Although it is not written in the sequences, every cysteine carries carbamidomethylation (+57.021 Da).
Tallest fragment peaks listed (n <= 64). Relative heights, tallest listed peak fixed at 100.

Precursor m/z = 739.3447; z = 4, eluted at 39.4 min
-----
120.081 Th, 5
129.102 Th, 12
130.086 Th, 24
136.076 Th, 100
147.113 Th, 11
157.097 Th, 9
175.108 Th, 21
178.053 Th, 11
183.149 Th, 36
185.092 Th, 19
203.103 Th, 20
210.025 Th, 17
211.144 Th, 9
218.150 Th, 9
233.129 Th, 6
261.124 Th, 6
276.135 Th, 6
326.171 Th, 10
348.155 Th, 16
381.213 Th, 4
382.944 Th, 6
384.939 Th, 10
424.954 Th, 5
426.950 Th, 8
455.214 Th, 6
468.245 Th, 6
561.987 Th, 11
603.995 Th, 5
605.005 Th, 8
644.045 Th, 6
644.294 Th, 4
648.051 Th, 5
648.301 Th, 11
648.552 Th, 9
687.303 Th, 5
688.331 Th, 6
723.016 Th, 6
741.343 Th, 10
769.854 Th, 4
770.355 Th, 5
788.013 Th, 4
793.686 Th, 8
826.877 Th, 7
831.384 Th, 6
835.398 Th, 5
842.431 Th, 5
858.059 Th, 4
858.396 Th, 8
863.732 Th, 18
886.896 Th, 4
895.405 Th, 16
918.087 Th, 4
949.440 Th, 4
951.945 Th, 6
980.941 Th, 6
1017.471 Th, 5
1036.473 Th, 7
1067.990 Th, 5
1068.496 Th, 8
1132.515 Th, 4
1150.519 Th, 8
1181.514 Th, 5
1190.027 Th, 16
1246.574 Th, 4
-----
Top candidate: TTYPIDETMIHNGPPHNSNFGYSYAK
Certainty: secure
Alternatives: n/a
Share of listed intensity explained: 80%; Cleavages seen: 22 of 25; Protein: GDP-L-fucose synthase (GFUS, Q13630); Organism: Homo sapiens; Measured neutral mass: 2953.350 Da; Stretches of unproven order: G21-Y22
Peak assignments:
120.081  imm(F)
129.102  y1-H2O
130.086  y1-NH3
136.076  imm(Y)
147.113  y1
175.108  a2
183.149  internal PI-CO
185.092  b2-H2O
203.103  b2
211.144  internal PI
218.150  y2
233.129  internal YP-CO
261.124  internal YP
326.171  internal PID
348.155  b3-H2O
381.213  y3
455.214  internal PIDE
468.245  y4
644.294  y11^2+
648.051  y23^4+
648.301  y23^4+ iso1
648.552  y23^4+ iso2
687.303  internal PIDETM
688.331  y6
741.343  y13^2+
769.854  y14^2+
770.355  y14^2+ iso1
793.686  y21^3+
826.877  y15^2+
831.384  y22^3+
835.398  y7
863.732  y23^3+
886.896  y16-NH3^2+
895.405  y16^2+
918.087  y24^3+
949.440  y8
951.945  y17^2+
1017.471  y18^2+
1036.473  y9
1067.990  y19^2+
1068.496  y19^2+ iso1
1132.515  y20^2+
1150.519  y10
1181.514  y21-NH3^2+
1190.027  y21^2+
1246.574  y22^2+

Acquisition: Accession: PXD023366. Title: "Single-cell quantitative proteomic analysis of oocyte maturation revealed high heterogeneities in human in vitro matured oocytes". The sample was sourced from Homo sapiens. Single oocytes lysed in RapiGest, reduced with DTT, alkylated with iodoacetamide, digested with trypsin, desalted on StageTips; label-free LC-MS/MS on a Q Exactive HF. The protein sample was treated with trypsin for digestion. Note that the data were acquired on Q Exactive HF with HCD fragmentation.